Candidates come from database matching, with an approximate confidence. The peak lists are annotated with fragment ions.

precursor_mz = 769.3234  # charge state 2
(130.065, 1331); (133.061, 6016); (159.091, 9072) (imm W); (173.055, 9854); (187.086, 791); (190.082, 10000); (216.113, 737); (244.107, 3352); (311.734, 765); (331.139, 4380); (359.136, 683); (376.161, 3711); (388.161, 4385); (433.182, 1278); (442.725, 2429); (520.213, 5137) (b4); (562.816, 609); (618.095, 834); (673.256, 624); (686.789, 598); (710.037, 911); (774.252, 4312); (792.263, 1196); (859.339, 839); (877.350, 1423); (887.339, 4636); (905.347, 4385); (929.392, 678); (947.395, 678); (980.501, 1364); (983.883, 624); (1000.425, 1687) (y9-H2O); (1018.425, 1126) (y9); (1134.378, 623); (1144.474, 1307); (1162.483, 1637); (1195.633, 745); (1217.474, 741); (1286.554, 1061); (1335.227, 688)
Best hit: WDFAGYQMDYGGK
Estimated confidence: uncertain
Other possibilities: none in contention
Measured neutral mass: 1536.632 Da

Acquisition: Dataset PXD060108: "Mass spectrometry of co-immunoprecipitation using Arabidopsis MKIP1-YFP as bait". The sample is from Arabidopsis thaliana. Digestion: trypsin. Acquisition instrument: Q Exactive. These are deconvoluted peaks, so an ion of higher charge, the precursor included, can appear at its 1+ m/z.